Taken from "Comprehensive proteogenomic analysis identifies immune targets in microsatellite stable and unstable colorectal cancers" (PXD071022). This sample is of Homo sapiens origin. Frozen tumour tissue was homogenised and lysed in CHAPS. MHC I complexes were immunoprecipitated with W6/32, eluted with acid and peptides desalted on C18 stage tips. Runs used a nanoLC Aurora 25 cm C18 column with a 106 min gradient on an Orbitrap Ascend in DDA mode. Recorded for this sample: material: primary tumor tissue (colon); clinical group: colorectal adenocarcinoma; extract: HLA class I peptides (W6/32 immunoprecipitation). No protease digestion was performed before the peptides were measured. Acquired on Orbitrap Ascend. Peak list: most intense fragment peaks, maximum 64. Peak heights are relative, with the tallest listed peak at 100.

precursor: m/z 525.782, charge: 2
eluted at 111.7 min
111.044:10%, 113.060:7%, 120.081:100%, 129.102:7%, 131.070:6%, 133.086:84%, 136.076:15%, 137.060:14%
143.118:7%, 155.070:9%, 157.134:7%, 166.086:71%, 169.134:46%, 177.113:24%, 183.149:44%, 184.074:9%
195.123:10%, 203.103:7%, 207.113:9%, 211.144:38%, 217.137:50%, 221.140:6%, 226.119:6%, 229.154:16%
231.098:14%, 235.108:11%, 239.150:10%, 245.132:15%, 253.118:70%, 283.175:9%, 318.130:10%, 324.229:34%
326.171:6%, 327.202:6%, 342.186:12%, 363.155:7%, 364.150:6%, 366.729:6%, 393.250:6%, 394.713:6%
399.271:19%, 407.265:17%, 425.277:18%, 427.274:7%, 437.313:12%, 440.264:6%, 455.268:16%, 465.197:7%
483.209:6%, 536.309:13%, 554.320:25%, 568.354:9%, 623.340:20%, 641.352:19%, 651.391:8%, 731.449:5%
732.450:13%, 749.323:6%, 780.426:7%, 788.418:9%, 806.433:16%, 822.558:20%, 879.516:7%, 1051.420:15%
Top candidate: IMPIITESF
ID confidence: 0.99
Formula: C49H79N9O14S
Cleavages seen: 6 of 8
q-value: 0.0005
Source protein: Transcriptional regulator Kaiso (ZBTB33, Q86T24)
Position in protein: 163-171
Stretches of unproven order: I1-M2, T6-E7
Annotated peaks: imm(F) (120.081), y1+ (166.086), a2+ (217.137), y2-H2O+ (235.108), b2+ (245.132), y2+ (253.118), int TES (318.130), int PII (324.229), b3+ (342.186), y3-H2O+ (364.150), int PIIT (425.277), a4+ (427.274), b4+ (455.268), y4-H2O+ (465.197), y4+ (483.209), int PIITE (554.320), b5+ (568.354), int PIITES (641.352), b6-H2O+ (651.391), b7-H2O+ (780.426), y7-H2O+ (788.418), y7+ (806.433)